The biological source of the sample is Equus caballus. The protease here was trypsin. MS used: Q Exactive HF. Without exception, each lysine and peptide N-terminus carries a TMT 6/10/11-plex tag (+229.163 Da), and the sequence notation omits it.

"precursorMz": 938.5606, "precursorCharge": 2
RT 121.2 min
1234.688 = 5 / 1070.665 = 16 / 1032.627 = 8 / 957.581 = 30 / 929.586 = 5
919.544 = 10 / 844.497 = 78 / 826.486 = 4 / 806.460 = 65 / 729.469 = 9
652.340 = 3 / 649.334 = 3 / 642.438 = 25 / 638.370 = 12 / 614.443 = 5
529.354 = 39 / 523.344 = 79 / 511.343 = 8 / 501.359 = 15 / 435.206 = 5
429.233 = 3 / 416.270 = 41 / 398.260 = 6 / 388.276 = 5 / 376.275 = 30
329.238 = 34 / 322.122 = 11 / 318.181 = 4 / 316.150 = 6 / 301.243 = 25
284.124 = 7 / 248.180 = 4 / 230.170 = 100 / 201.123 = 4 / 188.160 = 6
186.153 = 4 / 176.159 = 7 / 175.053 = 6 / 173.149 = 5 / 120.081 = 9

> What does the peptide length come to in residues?
Residue count: 13.

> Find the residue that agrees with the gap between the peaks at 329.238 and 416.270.
A difference of 87.032 is observed; it matches serine (S), residue mass 87.032.

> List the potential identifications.
VSLLSDLLPADFK (99%)

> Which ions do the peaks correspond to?
mz,ion
120.081,Imm-F
201.123,internal SL
230.170,intact tag
284.124,internal PAD
301.243,a1
316.150,internal LSD
329.238,b1
376.275,y1
388.276,a2
398.260,b2-H2O
416.270,b2
429.233,internal LLSD
501.359,a3
511.343,b3-H2O
523.344,y2
529.354,b3
614.443,a4
638.370,y3
642.438,b4
729.469,b5
806.460,y5
826.486,b6-H2O
844.497,b6
919.544,y6
929.586,a7
957.581,b7
1032.627,y7
1070.665,b8
1234.688,y9

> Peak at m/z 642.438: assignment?
Assignment for m/z 642.438: b4, i.e. the first 4 residues (VSLL), charge 1+.